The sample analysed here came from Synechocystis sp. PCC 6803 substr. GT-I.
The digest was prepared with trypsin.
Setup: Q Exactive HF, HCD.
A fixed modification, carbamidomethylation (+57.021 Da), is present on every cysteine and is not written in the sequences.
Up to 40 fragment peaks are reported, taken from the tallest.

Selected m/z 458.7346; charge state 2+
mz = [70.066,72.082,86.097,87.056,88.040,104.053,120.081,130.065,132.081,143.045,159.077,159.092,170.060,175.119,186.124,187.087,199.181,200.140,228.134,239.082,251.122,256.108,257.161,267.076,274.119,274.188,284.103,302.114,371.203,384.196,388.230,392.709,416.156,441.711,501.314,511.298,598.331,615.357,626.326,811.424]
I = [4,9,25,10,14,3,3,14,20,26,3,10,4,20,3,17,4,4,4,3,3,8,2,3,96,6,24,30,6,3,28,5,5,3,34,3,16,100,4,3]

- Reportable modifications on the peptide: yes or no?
  No, there is none to report.

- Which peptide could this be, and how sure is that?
  DWNINVR
Estimated probability: 99%
Other contenders: none close

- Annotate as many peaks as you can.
  - 615.357: y(5)+
- 274.119: a(2)+
- 501.314: y(4)+
- 302.114: b(2)+
- 388.230: y(3)+
- 86.097: imm(L/I)
- 284.103: b(2)-H2O+
- 175.119: y(1)+
- 598.331: y(5)-NH3+
- 88.040: a(1)+
- 159.092: imm(W)
- 87.056: imm(N)
- 72.082: imm(V)
- 274.188: y(2)+
- 371.203: y(3)-NH3+
- 416.156: b(3)+
- 392.709: y(6)-NH3++
- 200.140: internal NI-CO
- 228.134: internal NI
- 257.161: y(2)-NH3+

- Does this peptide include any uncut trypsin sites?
  Count: 0.

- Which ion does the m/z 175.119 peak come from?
  The ion at m/z 175.119 is y(1)+, corresponding to the last residue (R), charge 1+.